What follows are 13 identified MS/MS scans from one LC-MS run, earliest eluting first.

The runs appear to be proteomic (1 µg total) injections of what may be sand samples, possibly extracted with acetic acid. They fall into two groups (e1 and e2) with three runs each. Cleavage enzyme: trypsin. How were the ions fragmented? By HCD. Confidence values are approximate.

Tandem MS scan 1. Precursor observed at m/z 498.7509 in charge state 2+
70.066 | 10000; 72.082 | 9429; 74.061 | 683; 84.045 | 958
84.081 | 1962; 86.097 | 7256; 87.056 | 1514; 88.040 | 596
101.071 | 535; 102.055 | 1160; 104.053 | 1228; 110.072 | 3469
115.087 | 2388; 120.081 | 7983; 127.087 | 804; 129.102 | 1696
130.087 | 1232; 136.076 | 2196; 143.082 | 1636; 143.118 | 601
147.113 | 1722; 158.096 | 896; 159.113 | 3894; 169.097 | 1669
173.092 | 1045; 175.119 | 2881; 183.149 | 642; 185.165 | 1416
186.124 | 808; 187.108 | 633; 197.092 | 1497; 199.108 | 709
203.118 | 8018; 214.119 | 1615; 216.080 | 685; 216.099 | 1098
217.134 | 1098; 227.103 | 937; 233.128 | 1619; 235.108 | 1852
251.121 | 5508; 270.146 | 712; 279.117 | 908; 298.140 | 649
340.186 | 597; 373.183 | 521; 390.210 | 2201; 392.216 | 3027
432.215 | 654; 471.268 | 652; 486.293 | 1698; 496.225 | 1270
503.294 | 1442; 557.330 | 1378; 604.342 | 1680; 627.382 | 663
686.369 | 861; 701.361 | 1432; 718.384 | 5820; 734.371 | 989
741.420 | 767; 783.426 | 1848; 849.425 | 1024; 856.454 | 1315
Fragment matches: 175.12 = y1 | 390.21 = y3 | 503.29 = y4 | 604.34 = y5 | 718.38 = y6 | 849.43 = y7 | 279.12 = b2 | 373.18 = y3-NH3 | 701.36 = y6-NH3 | 251.12 = a2 | 74.06 = Imm-T | 84.05 = Imm-Q-NH3 | 86.10 = Imm-L/I | 87.06 = Imm-N | 101.07 = Imm-Q | 104.05 = Imm-M | 120.08 = Imm-F
ID: FMNTISQR (very high)
Probable second peptide in the scan: VNPEAPLEK, 2+, precursor 498.77. Ions: 147.11 = y1 | 214.12 = b2 | 486.29 = y4 | 557.33 = y5 | 686.37 = y6 | 783.43 = y7

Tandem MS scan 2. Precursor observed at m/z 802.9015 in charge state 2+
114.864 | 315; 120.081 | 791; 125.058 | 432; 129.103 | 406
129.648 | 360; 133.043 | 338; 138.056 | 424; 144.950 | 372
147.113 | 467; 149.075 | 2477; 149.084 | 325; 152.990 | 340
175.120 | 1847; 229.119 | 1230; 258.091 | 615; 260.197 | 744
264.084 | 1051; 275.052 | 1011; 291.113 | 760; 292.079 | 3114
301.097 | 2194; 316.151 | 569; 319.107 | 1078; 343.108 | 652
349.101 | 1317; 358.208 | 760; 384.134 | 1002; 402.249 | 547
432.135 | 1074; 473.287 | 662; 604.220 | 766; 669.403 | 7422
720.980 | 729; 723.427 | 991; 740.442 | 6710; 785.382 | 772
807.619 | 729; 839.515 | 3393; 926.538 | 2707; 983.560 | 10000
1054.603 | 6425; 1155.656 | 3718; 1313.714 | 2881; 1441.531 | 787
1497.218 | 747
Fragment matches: 175.12 = y1 | 402.25 = y3 | 473.29 = y4 | 669.40 = y6 | 740.44 = y7 | 839.52 = y8 | 926.54 = y9 | 983.56 = y10 | 1054.60 = y11 | 1155.66 = y12 | 1313.71 = y14 | 292.08 = b2 | 349.10 = b3 | 723.43 = y7-NH3 | 432.14 = b4-H2O | 604.22 = b6-H2O | 264.08 = a2 | 301.10 = int. C(cam)GT-H2O | 319.11 = int. C(cam)GT | 133.04 = Imm-C(cam)
ID: MC(cam)GTTAGSVAPVAQVR (very high)

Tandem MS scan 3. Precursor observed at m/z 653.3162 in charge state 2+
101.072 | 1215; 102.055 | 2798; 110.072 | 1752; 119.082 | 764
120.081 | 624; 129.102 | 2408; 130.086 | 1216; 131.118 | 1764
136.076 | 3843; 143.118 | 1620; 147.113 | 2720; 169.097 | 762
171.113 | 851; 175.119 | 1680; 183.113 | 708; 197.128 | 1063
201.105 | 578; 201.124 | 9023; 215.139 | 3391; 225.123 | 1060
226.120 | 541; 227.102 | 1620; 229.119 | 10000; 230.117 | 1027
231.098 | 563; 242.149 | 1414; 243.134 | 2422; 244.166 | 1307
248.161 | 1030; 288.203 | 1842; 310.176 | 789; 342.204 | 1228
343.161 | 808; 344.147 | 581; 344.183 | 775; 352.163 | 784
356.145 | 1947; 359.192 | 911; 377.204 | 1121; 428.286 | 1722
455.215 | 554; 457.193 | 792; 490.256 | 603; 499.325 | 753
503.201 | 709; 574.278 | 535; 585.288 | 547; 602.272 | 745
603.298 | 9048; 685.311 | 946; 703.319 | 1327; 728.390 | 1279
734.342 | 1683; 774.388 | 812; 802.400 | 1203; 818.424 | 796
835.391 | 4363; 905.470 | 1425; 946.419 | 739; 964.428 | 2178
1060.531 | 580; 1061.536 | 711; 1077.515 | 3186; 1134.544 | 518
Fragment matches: 147.11 = y1 | 248.16 = y2 | 377.20 = y3 | 603.30 = y5 | 734.34 = y6 | 835.39 = y7 | 964.43 = y8 | 1077.52 = y9 | 229.12 = b2 | 342.20 = b3 | 129.10 = y1-H2O | 130.09 = y1-NH3 | 359.19 = y3-H2O | 585.29 = y5-H2O | 946.42 = y8-H2O | 201.12 = a2 | 215.14 = int. EL-CO | 225.12 = int. EL-H2O | 227.10 = int. PE | 231.10 = int. ET | 243.13 = int. EL | 344.18 = int. LET | 356.15 = int. PEE | 457.19 = int. PEET | 102.06 = Imm-E
ID: VELETMPEETK (very high)

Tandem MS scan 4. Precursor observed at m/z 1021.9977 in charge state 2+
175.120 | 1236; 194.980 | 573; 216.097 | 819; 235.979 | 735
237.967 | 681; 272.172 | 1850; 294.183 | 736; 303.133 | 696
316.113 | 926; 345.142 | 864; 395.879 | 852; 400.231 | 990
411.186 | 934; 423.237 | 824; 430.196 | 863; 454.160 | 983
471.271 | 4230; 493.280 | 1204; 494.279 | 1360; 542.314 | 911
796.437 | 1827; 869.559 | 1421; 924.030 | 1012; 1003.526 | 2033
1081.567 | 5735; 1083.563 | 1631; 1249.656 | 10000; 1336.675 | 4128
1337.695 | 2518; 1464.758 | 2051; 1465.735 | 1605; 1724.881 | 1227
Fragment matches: 175.12 = y1 | 272.17 = y2 | 400.23 = y3 | 471.27 = y4 | 796.44 = y7 | 1081.57 = y10 | 1249.66 = y12 | 1336.68 = y13 | 1464.76 = y15 | 216.10 = int. TN | 303.13 = int. STN | 345.14 = int. TNE
ID: FSTNEGASPAPTSPIDAQPR (high)

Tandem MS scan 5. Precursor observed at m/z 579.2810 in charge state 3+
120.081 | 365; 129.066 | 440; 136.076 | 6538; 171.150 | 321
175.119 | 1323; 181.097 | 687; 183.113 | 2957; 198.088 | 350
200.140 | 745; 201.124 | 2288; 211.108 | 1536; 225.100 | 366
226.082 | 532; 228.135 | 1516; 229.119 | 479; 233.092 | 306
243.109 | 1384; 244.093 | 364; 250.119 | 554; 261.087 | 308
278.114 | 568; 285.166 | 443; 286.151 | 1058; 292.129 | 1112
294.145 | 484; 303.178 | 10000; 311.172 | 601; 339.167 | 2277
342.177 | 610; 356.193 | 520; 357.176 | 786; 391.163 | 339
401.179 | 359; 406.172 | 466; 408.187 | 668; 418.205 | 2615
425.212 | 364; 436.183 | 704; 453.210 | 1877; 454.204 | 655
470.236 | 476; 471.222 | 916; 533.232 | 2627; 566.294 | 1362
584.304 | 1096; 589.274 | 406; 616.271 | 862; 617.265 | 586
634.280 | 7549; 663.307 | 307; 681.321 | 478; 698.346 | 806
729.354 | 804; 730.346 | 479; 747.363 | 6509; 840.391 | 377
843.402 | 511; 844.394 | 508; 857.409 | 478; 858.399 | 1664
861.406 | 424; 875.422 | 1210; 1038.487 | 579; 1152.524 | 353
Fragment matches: 175.12 = y1 | 303.18 = y2 | 418.21 = y3 | 533.23 = y4 | 634.28 = y5 | 747.36 = y6 | 875.42 = y7 | 1038.49 = y8 | 1152.52 = y9 | 229.12 = b2 | 357.18 = b3 | 471.22 = b4 | 584.30 = b5 | 698.35 = b6 | 861.41 = b7 | 285.17 = y2-H2O | 286.15 = y2-NH3 | 401.18 = y3-NH3 | 616.27 = y5-H2O | 729.35 = y6-H2O | 857.41 = y7-H2O | 858.40 = y7-NH3 | 211.11 = b2-H2O | 339.17 = b3-H2O | 453.21 = b4-H2O | 566.29 = b5-H2O | 681.32 = b6-NH3 | 843.40 = b7-H2O | 201.12 = a2 | 200.14 = int. VQ-CO | 228.14 = int. VQ | 243.11 = int. QN | 244.09 = int. DQ | 250.12 = int. NY-CO | 278.11 = int. NY | 292.13 = int. YQ | 342.18 = int. VQN | 356.19 = int. QNL | 406.17 = int. NYQ | 470.24 = int. QNLN | 136.08 = Imm-Y
ID: EVQNLNYQLTDDQR (very high)

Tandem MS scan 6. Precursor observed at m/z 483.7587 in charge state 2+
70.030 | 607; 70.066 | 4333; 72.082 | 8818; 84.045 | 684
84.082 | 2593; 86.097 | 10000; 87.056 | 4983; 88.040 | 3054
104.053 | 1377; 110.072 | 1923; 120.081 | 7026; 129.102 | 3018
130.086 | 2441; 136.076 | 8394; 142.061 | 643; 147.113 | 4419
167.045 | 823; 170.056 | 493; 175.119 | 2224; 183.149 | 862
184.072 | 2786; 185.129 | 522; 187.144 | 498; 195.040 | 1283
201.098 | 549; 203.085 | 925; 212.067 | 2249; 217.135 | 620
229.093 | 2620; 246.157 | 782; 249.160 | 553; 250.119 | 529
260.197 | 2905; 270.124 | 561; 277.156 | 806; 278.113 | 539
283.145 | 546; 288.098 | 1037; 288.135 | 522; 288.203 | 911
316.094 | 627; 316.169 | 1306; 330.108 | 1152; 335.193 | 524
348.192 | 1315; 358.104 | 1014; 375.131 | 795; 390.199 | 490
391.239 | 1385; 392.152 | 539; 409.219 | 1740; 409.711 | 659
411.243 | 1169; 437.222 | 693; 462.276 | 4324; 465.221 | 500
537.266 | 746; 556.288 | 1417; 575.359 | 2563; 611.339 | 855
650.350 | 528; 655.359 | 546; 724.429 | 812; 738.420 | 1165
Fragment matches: 147.11 = y1 | 260.20 = y2 | 391.24 = y3 | 462.28 = y4 | 575.36 = y5 | 738.42 = y6 | 229.09 = b2 | 129.10 = y1-H2O | 130.09 = y1-NH3 | 212.07 = b2-NH3 | 375.13 = b3-NH3 | 87.06 = a1 | 201.10 = a2 | 185.13 = int. LA | 203.09 = int. AM | 249.16 = int. YL-CO | 250.12 = int. NY-CO | 277.16 = int. YL | 278.11 = int. NY | 316.17 = int. LAM | 348.19 = int. YLA | 84.08 = Imm-K-NH3 | 86.10 = Imm-L/I | 104.05 = Imm-M | 136.08 = Imm-Y
ID: NNYLAMLK (very high)
Probable second peptide in the scan: VNNHLVDVFYAR, 3+, precursor 482.92. Ions: 175.12 = y1 | 246.16 = y2 | 409.22 = y3 | 465.22 = b4 | 556.29 = y4 | 655.36 = y5

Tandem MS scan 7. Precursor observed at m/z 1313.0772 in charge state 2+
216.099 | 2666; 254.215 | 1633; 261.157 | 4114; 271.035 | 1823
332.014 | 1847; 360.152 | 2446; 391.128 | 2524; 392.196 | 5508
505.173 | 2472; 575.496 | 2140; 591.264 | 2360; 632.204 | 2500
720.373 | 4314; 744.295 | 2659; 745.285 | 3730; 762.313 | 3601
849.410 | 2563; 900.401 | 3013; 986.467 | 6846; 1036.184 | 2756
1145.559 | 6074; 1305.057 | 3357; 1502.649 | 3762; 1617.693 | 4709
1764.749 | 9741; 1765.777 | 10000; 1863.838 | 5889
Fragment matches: 261.16 = y3 | 392.20 = y4 | 720.37 = y7 | 849.41 = y8 | 986.47 = y9 | 1502.65 = y13 | 1617.69 = y14 | 1764.75 = y15 | 1863.84 = y16 | 360.15 = b4 | 762.31 = b7 | 632.20 = b6-NH3 | 744.30 = b7-H2O | 745.29 = b7-NH3 | 216.10 = int. NT | 391.13 = int. TC(cam)E | 505.17 = int. NTC(cam)E
ID: GSNTC(cam)ELVFDNC(cam)EIHESQIMGGK (high)

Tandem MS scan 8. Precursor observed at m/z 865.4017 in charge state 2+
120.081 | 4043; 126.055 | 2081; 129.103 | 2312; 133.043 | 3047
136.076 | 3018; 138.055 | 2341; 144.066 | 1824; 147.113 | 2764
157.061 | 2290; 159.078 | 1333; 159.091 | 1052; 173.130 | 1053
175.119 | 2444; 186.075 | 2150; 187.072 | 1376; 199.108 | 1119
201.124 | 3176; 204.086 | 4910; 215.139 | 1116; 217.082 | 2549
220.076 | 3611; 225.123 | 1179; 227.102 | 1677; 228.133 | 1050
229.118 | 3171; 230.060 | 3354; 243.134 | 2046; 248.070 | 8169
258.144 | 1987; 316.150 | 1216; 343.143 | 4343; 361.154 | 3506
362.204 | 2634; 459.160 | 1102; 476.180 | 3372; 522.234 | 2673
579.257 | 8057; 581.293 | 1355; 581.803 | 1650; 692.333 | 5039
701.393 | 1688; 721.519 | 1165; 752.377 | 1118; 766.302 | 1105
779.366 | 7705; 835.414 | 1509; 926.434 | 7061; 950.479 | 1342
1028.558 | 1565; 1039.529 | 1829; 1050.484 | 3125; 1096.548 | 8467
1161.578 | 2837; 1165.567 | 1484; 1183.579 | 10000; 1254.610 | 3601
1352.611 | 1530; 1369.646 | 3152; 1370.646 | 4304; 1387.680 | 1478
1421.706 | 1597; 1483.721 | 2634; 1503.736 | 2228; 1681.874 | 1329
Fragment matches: 147.11 = y1 | 362.20 = y3 | 522.23 = y4 | 579.26 = y5 | 692.33 = y6 | 779.37 = y7 | 926.43 = y8 | 1039.53 = y9 | 1096.55 = y10 | 1183.58 = y11 | 1254.61 = y12 | 1369.65 = y13 | 248.07 = b2 | 361.15 = b3 | 476.18 = b4 | 129.10 = y1-H2O | 258.14 = y2-NH3 | 1165.57 = y11-H2O | 1352.61 = y13-NH3 | 230.06 = b2-H2O | 343.14 = b3-H2O | 133.04 = a1 | 220.08 = a2 | 159.08 = int. AS | 173.13 = int. SL-CO | 187.07 = int. DA | 201.12 = int. SL | 229.12 = int. LD | 316.15 = int. SLD | 120.08 = Imm-F | 1370.65 = y13 iso1
ID: C(cam)SLDASGLFSLGC(cam)SQK (very high)

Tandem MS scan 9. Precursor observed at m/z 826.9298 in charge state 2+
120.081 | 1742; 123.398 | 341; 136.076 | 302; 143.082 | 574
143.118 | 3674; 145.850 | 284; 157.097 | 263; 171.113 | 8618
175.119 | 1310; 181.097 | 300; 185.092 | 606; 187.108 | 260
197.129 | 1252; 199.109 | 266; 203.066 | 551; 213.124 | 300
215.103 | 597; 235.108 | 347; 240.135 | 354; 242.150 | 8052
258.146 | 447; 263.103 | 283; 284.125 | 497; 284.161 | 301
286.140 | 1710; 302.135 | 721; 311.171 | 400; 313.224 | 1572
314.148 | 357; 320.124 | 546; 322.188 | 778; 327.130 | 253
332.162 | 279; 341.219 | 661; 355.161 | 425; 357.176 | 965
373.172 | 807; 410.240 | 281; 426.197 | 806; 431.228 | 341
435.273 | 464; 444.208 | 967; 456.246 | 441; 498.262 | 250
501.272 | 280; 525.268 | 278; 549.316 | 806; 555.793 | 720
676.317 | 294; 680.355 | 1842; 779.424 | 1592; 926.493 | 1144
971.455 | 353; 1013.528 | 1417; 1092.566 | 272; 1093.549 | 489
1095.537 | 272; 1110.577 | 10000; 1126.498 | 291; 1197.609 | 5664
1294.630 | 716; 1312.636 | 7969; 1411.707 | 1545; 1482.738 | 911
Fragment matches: 175.12 = y1 | 322.19 = y2 | 435.27 = y3 | 549.32 = y4 | 680.36 = y5 | 779.42 = y6 | 926.49 = y7 | 1013.53 = y8 | 1110.58 = y9 | 555.79 = y9^2+ | 1197.61 = y10 | 1312.64 = y11 | 1411.71 = y12 | 1482.74 = y13 | 171.11 = b2 | 242.15 = b3 | 341.22 = b4 | 456.25 = b5 | 498.26 = y8-H2O^2+ | 1092.57 = y9-H2O | 1093.55 = y9-NH3 | 1294.63 = y11-H2O | 525.27 = b6-H2O | 143.12 = a2 | 313.22 = a4 | 143.08 = int. AA | 157.10 = int. SP-CO | 185.09 = int. SP | 187.11 = int. VD-CO | 203.07 = int. DS | 215.10 = int. VD | 235.11 = int. SF | 284.13 = int. VDS-H2O | 286.14 = int. AVD | 302.14 = int. VDS | 314.15 = int. PSF-H2O | 332.16 = int. PSF | 357.18 = int. AAVD | 373.17 = int. AVDS | 431.23 = int. PSFV | 676.32 = int. PSFVMN | 120.08 = Imm-F
ID: VAAVDSPSFVMNLFR (very high)

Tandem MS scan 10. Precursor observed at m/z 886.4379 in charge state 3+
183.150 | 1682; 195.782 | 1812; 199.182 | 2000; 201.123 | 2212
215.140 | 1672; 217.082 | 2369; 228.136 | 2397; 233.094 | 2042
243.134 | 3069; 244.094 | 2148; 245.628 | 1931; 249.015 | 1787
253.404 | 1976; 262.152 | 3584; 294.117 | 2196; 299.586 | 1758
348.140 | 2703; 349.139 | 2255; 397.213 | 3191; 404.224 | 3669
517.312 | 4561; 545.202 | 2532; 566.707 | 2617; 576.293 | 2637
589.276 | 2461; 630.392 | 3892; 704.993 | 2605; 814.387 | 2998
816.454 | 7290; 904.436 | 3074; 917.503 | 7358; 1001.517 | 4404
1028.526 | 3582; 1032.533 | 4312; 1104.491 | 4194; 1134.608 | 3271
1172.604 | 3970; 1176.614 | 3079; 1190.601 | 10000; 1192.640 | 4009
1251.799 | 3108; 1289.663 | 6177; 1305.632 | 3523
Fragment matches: 262.15 = y2 | 404.22 = y4 | 517.31 = y5 | 630.39 = y6 | 816.45 = y8 | 917.50 = y9 | 1032.53 = y10 | 1190.60 = y12 | 1289.66 = y13 | 576.29 = b5 | 1172.60 = y12-H2O | 348.14 = b3-H2O | 1104.49 = b10-H2O | 215.14 = int. EI-CO | 217.08 = int. TD | 243.13 = int. EI
ID: MSFPIGEMQTFVVGTDTGEILAASR (high)

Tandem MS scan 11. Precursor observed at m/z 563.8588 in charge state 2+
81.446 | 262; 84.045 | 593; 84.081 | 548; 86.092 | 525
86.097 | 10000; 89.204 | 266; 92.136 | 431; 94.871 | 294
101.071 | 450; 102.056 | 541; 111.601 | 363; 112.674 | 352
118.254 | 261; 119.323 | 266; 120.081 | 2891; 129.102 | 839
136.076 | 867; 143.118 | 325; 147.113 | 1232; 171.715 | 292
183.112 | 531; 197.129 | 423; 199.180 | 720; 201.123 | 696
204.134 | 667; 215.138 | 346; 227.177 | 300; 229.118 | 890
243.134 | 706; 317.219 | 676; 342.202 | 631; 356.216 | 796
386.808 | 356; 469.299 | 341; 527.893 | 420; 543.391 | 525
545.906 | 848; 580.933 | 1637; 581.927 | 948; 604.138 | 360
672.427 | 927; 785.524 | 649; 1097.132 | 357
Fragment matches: 147.11 = y1 | 204.13 = y2 | 317.22 = y3 | 543.39 = y5 | 672.43 = y6 | 229.12 = b2 | 342.20 = b3 | 129.10 = y1-H2O | 201.12 = a2 | 199.18 = int. II-CO | 215.14 = int. IE-CO | 227.18 = int. II | 243.13 = int. IE | 356.22 = int. IIE | 469.30 = int. IIEI | 84.05 = Imm-E-H2O | 84.08 = Imm-K-NH3 | 86.10 = Imm-L/I | 102.06 = Imm-E
ID: LDIIEIILGK (very high)

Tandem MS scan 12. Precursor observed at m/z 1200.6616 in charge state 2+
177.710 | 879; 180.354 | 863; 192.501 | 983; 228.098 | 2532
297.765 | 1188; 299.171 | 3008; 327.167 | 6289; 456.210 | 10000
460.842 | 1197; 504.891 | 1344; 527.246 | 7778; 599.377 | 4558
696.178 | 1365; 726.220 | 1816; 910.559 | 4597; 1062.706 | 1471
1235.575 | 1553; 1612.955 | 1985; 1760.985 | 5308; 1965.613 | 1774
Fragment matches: 599.38 = y5 | 910.56 = y8 | 1760.99 = y16 | 228.10 = b2 | 327.17 = b3 | 456.21 = b4 | 527.25 = b5 | 299.17 = a3
ID: (ac)-ANVEAIPGYLTATFPTLPIEIK (high)

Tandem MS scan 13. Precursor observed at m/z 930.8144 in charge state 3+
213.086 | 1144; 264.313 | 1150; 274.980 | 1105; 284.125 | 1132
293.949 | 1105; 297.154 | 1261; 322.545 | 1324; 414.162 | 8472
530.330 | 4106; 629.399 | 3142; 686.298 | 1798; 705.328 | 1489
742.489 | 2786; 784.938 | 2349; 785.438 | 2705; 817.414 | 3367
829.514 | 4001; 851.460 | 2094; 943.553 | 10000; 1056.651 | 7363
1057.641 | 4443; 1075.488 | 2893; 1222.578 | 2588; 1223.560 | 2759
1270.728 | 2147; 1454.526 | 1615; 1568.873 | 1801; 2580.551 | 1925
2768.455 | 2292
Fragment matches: 530.33 = y4 | 629.40 = y5 | 742.49 = y6 | 829.51 = y7 | 943.55 = y8 | 1056.65 = y9 | 1270.73 = y11 | 1568.87 = y14 | 784.94 = y14^2+ | 817.41 = b8 | 1075.49 = b10 | 1222.58 = b11 | 213.09 = int. PD | 414.16 = int. PSND | 785.44 = y14^2+ iso1
ID: LPDGSTFVEEFPSNDVLNSLVEIIR (high)